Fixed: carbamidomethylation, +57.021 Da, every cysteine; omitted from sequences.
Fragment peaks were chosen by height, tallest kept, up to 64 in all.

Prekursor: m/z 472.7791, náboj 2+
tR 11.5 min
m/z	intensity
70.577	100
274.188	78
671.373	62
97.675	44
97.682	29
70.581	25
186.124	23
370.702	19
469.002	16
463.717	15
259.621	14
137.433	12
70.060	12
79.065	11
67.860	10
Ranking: not identified
Precursor neutral mass: 943.544 Da

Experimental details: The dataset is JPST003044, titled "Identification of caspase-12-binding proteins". This one is from Homo sapiens. Sample details: strain: HEK293; material: cell lysate; genotype: stably expressing Strep-tagged cat caspase-12; extract: Strep-Tactin affinity purification; method: nanoLC C18, Q Exactive Plus, data-dependent acquisition. Proteins were subjected to digestion with trypsin. Frag. method: HCD.